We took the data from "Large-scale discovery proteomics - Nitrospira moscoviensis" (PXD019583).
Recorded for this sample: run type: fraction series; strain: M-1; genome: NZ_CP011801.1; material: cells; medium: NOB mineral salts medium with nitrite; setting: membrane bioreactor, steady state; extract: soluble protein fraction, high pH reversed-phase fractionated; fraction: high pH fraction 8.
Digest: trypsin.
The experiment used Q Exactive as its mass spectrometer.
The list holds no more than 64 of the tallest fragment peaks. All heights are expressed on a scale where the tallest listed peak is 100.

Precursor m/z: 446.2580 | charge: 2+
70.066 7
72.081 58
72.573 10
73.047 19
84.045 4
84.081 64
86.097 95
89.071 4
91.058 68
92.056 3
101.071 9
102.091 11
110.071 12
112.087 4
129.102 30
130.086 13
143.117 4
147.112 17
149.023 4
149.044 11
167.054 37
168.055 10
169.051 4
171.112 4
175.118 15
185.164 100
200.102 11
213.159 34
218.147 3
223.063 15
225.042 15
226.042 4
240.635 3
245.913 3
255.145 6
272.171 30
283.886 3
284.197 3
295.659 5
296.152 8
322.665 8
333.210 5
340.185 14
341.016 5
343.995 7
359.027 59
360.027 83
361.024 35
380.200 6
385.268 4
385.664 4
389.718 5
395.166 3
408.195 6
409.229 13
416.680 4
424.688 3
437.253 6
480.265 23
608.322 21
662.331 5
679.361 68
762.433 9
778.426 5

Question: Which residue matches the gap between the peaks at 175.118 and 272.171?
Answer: Taking the difference yields 97.053, in agreement with proline (P), residue mass 97.053.

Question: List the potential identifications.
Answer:
1. LVAQAHPR 0.99

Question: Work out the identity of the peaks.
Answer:
* 175.118 = y(1)
* 272.171 = y(2)
* 409.229 = y(3)
* 480.265 = y(4)
* 240.635 = y(4)^2+
* 608.322 = y(5)
* 679.361 = y(6)
* 340.185 = y(6)^2+
* 778.426 = y(7)
* 389.718 = y(7)^2+
* 213.159 = b(2)
* 284.197 = b(3)
* 255.145 = y(2)-NH3
* 296.152 = y(5)-NH3^2+
* 662.331 = y(6)-NH3
* 185.164 = a(2)
* 437.253 = parent-H2O^2+
* 143.117 = internal VA-CO
* 171.112 = internal VA
* 200.102 = internal AQ
* 408.195 = internal AQAH
* 70.066 = P immonium
* 72.081 = V immonium
* 84.045 = Q-NH3 immonium
* 86.097 = L/I immonium
* 101.071 = Q immonium
* 110.071 = H immonium
* 112.087 = R-NH3 immonium